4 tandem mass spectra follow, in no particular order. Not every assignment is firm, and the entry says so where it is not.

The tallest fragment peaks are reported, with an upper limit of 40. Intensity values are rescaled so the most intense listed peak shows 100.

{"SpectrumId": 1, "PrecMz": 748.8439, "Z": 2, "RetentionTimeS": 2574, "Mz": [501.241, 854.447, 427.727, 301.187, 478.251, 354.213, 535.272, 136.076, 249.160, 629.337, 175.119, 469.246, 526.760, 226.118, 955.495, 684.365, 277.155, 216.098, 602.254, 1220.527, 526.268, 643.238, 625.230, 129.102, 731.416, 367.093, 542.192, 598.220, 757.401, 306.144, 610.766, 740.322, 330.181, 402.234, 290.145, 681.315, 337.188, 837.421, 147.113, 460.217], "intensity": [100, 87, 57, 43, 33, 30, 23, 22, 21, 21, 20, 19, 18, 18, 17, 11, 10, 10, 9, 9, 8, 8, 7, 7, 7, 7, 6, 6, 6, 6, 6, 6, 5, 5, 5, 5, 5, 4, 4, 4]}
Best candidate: YLC(+47.98)NTPQKPNDR (prob. 90%)
Bonds covered: 9 of 11
Protein's organism: Mus musculus
Marked peaks: 136.076 immonium Y, 175.119 y1, 216.098 int NT, 226.118 int PQ, 249.160 a2, 277.155 b2, 290.145 y2, 354.213 int PQK, 367.093 int C(+47.98)NT, 427.727 y7++, 469.246 y8-H2O++, 478.251 y8++, 501.241 y4, 526.268 y9-H2O++, 526.760 y9-NH3++, 535.272 y9++, 542.192 b4, 602.254 y10-NH3++, 610.766 y10++, 625.230 b5-H2O, 629.337 y5, 643.238 b5, 740.322 precursor-NH3++, 757.401 y6, 837.421 y7-NH3, 854.447 y7, 955.495 y8, 1220.527 y10

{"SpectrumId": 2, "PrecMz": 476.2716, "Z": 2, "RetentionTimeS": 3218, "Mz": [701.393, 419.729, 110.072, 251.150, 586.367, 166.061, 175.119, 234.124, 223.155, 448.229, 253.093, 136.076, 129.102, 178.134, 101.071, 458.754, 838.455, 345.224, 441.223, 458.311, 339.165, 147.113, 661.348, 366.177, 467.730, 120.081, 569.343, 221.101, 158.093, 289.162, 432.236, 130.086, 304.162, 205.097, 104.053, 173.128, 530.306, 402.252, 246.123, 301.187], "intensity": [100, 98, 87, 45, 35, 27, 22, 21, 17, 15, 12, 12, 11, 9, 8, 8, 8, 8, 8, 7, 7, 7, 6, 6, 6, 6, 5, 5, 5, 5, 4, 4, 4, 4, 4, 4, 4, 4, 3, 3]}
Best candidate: LHDQLGLR (prob. 99%)
Bonds covered: 6 of 7
Protein's organism: Mus musculus
Marked peaks: 101.071 immonium Q, 110.072 immonium H, 158.093 y1-NH3, 175.119 y1, 223.155 a2, 251.150 b2, 253.093 int HD, 304.162 b5++, 345.224 y3, 366.177 b3, 419.729 y7++, 458.311 y4, 569.343 y5-NH3, 586.367 y5, 701.393 y6, 838.455 y7

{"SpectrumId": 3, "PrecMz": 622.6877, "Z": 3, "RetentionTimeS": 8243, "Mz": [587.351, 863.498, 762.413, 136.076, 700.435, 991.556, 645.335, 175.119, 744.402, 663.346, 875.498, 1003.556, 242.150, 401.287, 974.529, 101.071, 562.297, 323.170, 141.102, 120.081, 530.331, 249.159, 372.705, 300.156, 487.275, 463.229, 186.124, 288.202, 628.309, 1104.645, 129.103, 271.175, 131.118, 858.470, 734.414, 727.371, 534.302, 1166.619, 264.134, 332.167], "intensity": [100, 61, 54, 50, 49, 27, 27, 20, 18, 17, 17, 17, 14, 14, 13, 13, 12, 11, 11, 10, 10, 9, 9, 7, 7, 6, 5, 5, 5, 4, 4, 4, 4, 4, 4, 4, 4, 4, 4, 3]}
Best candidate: (+57.02)-KYNVTVIQYIGELLR (prob. 45%); K(+57.02)YNVTVIQYIGELLR (prob. 45%)
Protein's organism: Mus musculus
Marked peaks for the leading candidate: 101.071 immonium Q, 136.076 immonium Y, 175.119 y1, 186.124 b1, 242.150 int IQ, 271.175 y2-NH3, 288.202 y2, 300.156 int IGE, 323.170 b5-H2O++, 372.705 b6-H2O++, 401.287 y3, 463.229 b3, 487.275 y8-H2O++, 530.331 y4, 534.302 a4, 562.297 b4, 587.351 y5, 645.335 b5-H2O, 663.346 b5, 700.435 y6, 734.414 a6, 744.402 b6-H2O, 762.413 b6, 858.470 b7-NH3, 863.498 y7, 875.498 b7, 974.529 y8-NH3, 991.556 y8, 1003.556 b8, 1104.645 y9, 1166.619 b9

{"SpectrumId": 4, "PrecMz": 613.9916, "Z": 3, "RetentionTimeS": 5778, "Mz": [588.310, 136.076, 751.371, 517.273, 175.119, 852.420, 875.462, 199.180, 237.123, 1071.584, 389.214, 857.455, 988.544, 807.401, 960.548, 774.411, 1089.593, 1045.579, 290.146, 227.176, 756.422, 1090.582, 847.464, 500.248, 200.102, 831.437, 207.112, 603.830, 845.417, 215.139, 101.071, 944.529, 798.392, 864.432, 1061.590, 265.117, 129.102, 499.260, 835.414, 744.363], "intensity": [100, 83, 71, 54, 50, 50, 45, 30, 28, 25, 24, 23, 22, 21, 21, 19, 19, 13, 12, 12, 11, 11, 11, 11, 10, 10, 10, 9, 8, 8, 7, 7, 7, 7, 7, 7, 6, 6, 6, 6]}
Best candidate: LLFRDETLTYAQVDR (prob. 99%)
Bonds covered: 10 of 14
Protein's organism: Mus musculus
Marked peaks: 101.071 immonium Q, 136.076 immonium Y, 175.119 y1, 199.180 a2, 200.102 int AQ, 215.139 int TL, 227.176 b2, 237.123 int TY-CO, 265.117 int TY, 290.146 y2, 389.214 y3, 499.260 y4-H2O, 500.248 y4-NH3, 517.273 y4, 588.310 y5, 751.371 y6, 774.411 b6, 798.392 y13-H2O++, 807.401 y13++, 847.464 a7, 852.420 y7, 857.455 b7-H2O, 875.462 b7, 960.548 a8, 988.544 b8, 1071.584 b9-H2O, 1089.593 b9

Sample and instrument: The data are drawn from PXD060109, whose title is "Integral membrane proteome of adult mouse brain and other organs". Species: Mus musculus. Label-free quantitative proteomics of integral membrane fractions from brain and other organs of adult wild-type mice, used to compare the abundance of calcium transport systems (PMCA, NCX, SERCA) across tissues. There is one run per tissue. Sample conditions: genotype: wild type; material: kidney; extract: integral membrane fraction (carbonate-extracted); time: adult. Digested with trypsin.